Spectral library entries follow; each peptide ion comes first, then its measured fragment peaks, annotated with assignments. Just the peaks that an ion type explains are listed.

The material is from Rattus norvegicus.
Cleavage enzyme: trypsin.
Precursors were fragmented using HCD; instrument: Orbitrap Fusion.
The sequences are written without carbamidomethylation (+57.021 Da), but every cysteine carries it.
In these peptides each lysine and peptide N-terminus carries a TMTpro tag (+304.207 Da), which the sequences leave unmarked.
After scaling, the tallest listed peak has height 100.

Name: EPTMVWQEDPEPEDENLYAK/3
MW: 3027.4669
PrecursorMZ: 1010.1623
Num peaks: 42
159.092 48 imm(W)
199.108 26 int PT
213.087 5 int DP
227.103 40 int PE
245.077 7 int ED
258.108 5 int QE
305.214 18 cleaved tag
315.145 15 int WQ
324.119 5 int EDP-H2O
330.148 5 int PTM
342.130 45 int EDP
355.125 9 int QED-H2O
359.120 8 int DEN
373.135 8 int QED
406.262 13 a1
434.257 100 b1
451.320 75 y1
471.172 23 int EDPE
522.357 93 y2
559.214 7 int WQED
568.225 6 int PEPED
585.215 17 int PEDEN
614.347 8 b3-H2O
632.357 30 b3
685.420 88 y3
691.859 11 y9++
692.361 11 y9++ isotope
698.299 17 int PEDENL
735.403 16 a4
745.387 7 b4-H2O
763.397 71 b4
798.504 16 y4
834.471 10 a5
862.466 94 b5
912.547 13 y5
1020.550 5 a6
1041.590 10 y6
1048.545 15 b6
1156.616 6 y7
1176.604 8 b7
1382.711 16 y9
1420.672 14 b9
Posterior probability: 99%

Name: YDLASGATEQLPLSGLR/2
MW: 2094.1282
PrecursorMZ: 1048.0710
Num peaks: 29
158.092 6 y1-NH3
175.119 35 y1
211.144 7 int LP
288.203 8 y2
298.176 7 int PLS
305.215 41 cleaved tag
345.224 10 y3
415.230 12 y4-NH3
432.256 11 y4
440.283 24 a1
468.278 43 b1
583.305 100 b2
625.366 16 y6-NH3
642.394 47 y6
668.393 9 a3
696.388 31 b3
755.477 15 y7
767.426 26 b4
854.457 9 b5
883.536 21 y8
982.516 11 b7
1113.625 7 y10
1212.606 7 b9
1241.684 12 y12
1328.717 15 y13
1340.667 8 b10
1341.668 9 b10 isotope
1399.754 7 y14
1512.836 14 y15
Posterior probability: 99%

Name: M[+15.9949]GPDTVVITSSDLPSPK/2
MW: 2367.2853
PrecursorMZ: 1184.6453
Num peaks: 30
305.214 12 cleaved tag
445.273 6 b2-CH4SO
451.320 15 y1
452.250 15 b1
509.271 6 b2
548.372 100 y2
635.404 11 y3
657.352 18 b4-CH4SO
714.447 3 y4-H2O
721.351 10 b4
732.457 68 y4
758.400 7 b5-CH4SO
822.399 7 b5
845.541 18 y5
857.468 15 b6-CH4SO
893.474 5 a6
921.467 12 b6
956.537 15 b7-CH4SO
960.569 2 y6
1020.534 10 b7
1021.537 10 b7 isotope
1047.600 3 y7
1069.622 6 b8-CH4SO
1133.619 5 b8
1134.625 7 y8
1152.650 4 precursor-CH4SO++
1235.676 7 y9
1348.764 4 y10
1459.758 5 b12-CH4SO
1460.765 7 b12-CH4SO isotope
Posterior probability: 99%

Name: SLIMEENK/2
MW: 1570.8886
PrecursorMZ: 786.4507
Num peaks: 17
305.215 100 cleaved tag
364.251 7 a1
392.247 51 b1
451.320 83 y1
477.335 12 a2
505.331 77 b2
565.363 25 y2
590.419 13 a3
618.414 65 b3
694.406 27 y3
749.455 34 b4
823.448 16 y4
878.497 29 b5
954.489 25 y5
1007.538 20 b6
1067.573 8 y6
1121.578 11 b7
Posterior probability: 99%